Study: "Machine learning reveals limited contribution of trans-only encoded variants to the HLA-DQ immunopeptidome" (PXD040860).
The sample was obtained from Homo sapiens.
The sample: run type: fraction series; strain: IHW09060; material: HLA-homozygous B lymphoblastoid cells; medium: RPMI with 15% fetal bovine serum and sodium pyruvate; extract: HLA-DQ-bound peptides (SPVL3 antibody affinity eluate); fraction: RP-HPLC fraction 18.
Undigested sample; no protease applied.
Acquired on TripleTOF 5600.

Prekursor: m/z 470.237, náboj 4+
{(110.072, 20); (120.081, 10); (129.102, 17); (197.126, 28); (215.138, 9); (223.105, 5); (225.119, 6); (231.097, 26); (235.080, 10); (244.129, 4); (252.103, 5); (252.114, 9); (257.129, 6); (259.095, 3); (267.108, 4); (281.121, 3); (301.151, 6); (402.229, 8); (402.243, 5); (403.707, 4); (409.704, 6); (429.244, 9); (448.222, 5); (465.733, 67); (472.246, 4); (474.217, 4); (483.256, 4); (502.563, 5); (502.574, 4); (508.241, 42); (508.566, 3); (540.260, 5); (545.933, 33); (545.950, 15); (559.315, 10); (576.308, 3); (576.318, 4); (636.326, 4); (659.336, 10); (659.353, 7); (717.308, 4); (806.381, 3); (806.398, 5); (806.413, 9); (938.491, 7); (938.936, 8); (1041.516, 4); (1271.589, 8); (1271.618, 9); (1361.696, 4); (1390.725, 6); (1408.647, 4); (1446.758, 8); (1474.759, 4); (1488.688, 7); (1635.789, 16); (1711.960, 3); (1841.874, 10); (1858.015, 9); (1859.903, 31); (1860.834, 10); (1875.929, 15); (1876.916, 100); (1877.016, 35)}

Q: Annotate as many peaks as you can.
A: 231.097 is y2, 474.217 is y4, 659.336 is y6, 806.398 is y7, 472.246 is y8 2+, 1271.589 is y11, 1408.647 is y12, 508.241 is y13 3+, 1635.789 is y14, 545.933 is y14 3+, 409.704 is y14 4+, 806.413 is b7, 403.707 is b7 2+, 225.119 is b2-H2O, 215.138 is a2, 465.733 is p-H2O 4+, 301.151 is internal GKD, 429.244 is internal GKDK, 448.222 is internal FGKD, 110.072 is imm(H), 120.081 is imm(F)

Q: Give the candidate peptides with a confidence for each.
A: ELLNHAQEHFGKDKPD
Confidence in the match: 0.99